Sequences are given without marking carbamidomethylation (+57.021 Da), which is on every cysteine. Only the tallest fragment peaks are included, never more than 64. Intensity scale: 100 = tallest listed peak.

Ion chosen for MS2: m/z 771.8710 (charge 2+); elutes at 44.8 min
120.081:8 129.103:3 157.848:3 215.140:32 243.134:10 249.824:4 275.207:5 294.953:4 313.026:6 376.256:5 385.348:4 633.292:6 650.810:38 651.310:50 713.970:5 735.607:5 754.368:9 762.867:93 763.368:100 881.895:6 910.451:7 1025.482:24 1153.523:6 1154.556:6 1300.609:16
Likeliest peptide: EIFQDFQ(deam)EETKK
Est. probability: 0.99
Close rivals: n/a
Mods: deamidation on Q7; Mass error: +1.6 ppm; Protein's organism: Homo sapiens; Observed mass: 1541.727 Da
Annotated peaks:
763.368,prec-NH3^2+
762.867,prec-H2O^2+
651.310,y10^2+ M+1
650.810,y10^2+
215.140,a2
1025.482,y8
1300.609,y10
243.134,b2
120.081,immonium F
910.451,y7
1153.523,y9
633.292,b5
376.256,y3
275.207,y2
129.103,y1-H2O

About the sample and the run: Sampled organism(s): Homo sapiens. Proteins were subjected to digestion with trypsin. Dissociation method: HCD.